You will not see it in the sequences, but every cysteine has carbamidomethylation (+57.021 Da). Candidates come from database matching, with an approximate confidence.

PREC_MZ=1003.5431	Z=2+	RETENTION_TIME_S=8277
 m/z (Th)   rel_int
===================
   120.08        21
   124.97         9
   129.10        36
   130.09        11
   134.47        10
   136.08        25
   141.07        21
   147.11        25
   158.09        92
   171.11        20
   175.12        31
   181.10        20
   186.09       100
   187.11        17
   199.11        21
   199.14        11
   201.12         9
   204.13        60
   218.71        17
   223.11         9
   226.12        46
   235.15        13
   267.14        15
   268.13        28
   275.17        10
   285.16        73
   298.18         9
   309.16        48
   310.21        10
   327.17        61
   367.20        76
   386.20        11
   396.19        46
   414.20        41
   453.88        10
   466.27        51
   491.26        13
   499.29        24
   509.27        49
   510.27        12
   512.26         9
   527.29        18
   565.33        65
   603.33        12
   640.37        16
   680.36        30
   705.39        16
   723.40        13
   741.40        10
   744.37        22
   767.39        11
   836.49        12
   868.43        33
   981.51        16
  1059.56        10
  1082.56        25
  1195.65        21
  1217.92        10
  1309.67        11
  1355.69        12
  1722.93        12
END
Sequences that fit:
1. NAVPTQSILTITSN(deam)VVYGK (confident, 99%)
Precursor mass error: -0.8 ppm | Intensity explained: 67% | Cleavages seen: 13 of 18 | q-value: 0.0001 | Protein's organism: Proteus mirabilis | Precursor neutral mass: 2005.072 Da | Residues the ladder does not order: N1-A2, P4-I8
Explained peaks: 186.09 b2+; 158.09 a2+; 367.20 y3+; 285.16 b3+; 565.33 y5+; 327.17 int(PTQ); 204.13 y2+; 466.27 y4+; 309.16 int(PTQ-H2O); 414.20 int(PTQS); 129.10 y1-H2O+; 868.43 y8+; 680.36 y6+; 268.13 b3-NH3+; 136.08 immonium Y; 1082.56 y10+; 147.11 y1+; 1195.65 y11+; 199.11 int(PT); 181.10 int(PT-H2O); 171.11 int(AV); 187.11 y2-NH3+; 640.37 int(PTQSIL); 981.51 y9+; 267.14 b3-H2O+; 767.39 y7+; 199.14 int(VV); 130.09 y1-NH3+; 201.12 int(SI); 298.18 int(VPT)

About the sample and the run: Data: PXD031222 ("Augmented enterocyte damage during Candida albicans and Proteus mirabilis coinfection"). Organisms in this study: Candida albicans and Proteus mirabilis HI4320. Experimental condition: strain: HI4320; medium: KBM cell culture medium; treatment: none (unconditioned medium); time: 5 h. Cleavage enzyme: trypsin. Spectrometer: Q Exactive HF.